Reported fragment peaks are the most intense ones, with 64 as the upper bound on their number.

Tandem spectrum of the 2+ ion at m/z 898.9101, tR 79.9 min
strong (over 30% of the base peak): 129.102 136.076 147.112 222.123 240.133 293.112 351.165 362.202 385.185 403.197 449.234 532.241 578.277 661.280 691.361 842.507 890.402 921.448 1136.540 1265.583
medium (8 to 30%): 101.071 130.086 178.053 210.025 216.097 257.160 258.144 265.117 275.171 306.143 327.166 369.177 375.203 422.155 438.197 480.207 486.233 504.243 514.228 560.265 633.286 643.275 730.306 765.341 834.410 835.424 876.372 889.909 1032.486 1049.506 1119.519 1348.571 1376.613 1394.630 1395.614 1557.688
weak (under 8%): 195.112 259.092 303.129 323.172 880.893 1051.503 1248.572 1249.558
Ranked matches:
1. TEEATEGMEEAVSSKAK (prob. 0.55)
2. EKRFGESDTENQNNK selected as M+1 (prob. 0.15)
3. anything else (prob. 0.30)
Neutral mass: 1795.806 Da
Peak labels, taking the likeliest candidate:
129.102: y(1)-H2O
130.086: y(1)-NH3
147.112: y(1)
560.265: y(11)-NH3++
661.280: b(6)
889.909: prec-H2O++
890.402: prec-NH3++
1119.519: y(11)-NH3
1136.540: y(11)
1248.572: y(12)-NH3
1265.583: y(12)

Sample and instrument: Species in the dataset: Homo sapiens and Mus musculus. The sample: material: heart; time: neonatal (postnatal day 1); extract: mitochondria-enriched protein extract. Digestion: trypsin. What were the spectra measured on? Q Exactive.